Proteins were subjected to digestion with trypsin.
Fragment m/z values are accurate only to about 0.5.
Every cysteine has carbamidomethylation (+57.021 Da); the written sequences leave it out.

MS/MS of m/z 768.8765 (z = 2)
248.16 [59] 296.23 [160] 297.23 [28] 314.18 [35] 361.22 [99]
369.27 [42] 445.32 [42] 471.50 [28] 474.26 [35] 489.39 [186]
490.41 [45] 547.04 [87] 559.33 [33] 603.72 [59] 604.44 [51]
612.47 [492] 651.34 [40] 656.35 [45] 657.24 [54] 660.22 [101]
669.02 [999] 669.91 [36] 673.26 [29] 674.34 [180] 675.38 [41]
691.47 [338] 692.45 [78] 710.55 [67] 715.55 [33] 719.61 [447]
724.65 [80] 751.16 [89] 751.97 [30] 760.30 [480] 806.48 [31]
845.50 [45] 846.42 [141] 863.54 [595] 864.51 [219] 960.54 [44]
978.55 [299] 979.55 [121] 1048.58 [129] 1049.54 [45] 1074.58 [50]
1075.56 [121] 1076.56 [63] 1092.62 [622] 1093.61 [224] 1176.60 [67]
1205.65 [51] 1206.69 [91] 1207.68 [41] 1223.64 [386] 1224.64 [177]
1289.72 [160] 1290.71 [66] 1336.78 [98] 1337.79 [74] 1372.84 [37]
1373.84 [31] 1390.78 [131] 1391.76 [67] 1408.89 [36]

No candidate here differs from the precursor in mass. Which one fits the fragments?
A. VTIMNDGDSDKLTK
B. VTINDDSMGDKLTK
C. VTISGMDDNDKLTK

Option A, VTIMNDGDSDKLTK. Ion matches (b and y): 24 for A, 14 for B and 15 for C.

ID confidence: 0.99
Fragment ions: y2 at 248.16, b3-18 at 296.23, b3 at 314.18, y3 at 361.22, b4 at 445.32, y4-18 at 471.50, y4 at 489.39, y4 13C at 490.41, y10^2 at 547.04, b5 at 559.33, y5 at 604.44, y11^2 at 612.47, b6-18 at 656.35, b6-17 at 657.24, y12^2 at 669.02, b6 at 674.34, b6 13C at 675.38, y6 at 691.47, y6 13C at 692.45, y13^2 at 719.61, precursor-18^2 at 760.30, y7 at 806.48, y8-18 at 845.50, b8 at 846.42, y8 at 863.54, y8 13C at 864.51, y9-18 at 960.54, y9 at 978.55, y9 13C at 979.55, b10 at 1048.58, b10 13C at 1049.54, y10-18 at 1074.58, y10-17 at 1075.56, y10-17 13C at 1076.56, y10 at 1092.62, y10 13C at 1093.61, b11 at 1176.60, y11-18 at 1205.65, y11-17 at 1206.69, y11-17 13C at 1207.68, y11 at 1223.64, y11 13C at 1224.64, b12 at 1289.72, b12 13C at 1290.71, y12 at 1336.78, y12 13C at 1337.79, b13-18 at 1372.84, b13 at 1390.78, b13 13C at 1391.76